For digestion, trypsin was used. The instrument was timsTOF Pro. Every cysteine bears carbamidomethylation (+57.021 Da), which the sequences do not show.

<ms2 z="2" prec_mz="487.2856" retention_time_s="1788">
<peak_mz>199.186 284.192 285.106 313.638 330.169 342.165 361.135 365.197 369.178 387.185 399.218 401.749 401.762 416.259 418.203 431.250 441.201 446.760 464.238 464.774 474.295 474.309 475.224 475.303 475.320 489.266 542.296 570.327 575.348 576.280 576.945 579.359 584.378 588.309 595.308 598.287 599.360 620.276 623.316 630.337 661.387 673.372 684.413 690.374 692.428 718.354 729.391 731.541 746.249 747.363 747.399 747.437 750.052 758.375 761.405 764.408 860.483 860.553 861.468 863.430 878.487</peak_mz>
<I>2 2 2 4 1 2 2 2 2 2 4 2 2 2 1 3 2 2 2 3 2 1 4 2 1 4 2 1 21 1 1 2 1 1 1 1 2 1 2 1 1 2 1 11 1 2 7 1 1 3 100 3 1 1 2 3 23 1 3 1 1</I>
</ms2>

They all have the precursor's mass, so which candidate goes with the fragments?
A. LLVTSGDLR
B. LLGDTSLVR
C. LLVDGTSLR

Which one? B, LLGDTSLVR.

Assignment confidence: 99%
Peak identities: 474.31 -> y4 | 575.35 -> y5 | 690.37 -> y6 | 747.40 -> y7 | 860.48 -> y8 | 284.19 -> b3 | 399.22 -> b4 | 729.39 -> y7-H2O | 365.20 -> y7-H2O^2 | 361.14 -> int GDTS | 387.19 -> int LGDT